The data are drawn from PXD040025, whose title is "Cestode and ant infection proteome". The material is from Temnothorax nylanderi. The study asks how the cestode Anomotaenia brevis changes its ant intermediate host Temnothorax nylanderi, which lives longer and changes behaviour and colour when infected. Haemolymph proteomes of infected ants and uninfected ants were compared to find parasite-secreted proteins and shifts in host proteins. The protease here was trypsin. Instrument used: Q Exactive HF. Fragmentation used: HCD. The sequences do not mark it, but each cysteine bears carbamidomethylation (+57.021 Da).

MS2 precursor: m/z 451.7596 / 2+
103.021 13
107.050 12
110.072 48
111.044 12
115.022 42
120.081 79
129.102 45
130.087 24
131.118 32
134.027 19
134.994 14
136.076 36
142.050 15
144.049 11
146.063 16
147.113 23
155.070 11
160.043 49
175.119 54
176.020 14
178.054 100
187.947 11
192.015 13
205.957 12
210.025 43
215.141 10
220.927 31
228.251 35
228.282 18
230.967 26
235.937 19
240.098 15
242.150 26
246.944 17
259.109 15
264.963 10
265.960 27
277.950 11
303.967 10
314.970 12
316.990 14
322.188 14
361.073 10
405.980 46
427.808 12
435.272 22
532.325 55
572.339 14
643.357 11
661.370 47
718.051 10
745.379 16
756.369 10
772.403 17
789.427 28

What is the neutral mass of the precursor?
It is 901.505 Da, since (m/z − 1.00728) × 2 gives that value.

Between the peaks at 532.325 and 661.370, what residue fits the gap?
Subtraction gives 129.045, which matches the residue mass of glutamate (E) (129.043).

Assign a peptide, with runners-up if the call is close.
1. IQEPLFR [0.99]

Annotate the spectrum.
120.08 imm F, 175.12 y_1, 242.15 b_2, 322.19 y_2, 435.27 y_3, 532.33 y_4, 643.36 y_5-H2O, 661.37 y_5, 772.40 y_6-NH3, 789.43 y_6

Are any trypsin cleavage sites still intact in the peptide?
No.

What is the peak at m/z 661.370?
The peak at m/z 661.370 is the ion y_5, which here means the last 5 residues (EPLFR), charge 1+.

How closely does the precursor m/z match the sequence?
The expected m/z is 451.7584, making the error +2.8 ppm.

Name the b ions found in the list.
b2.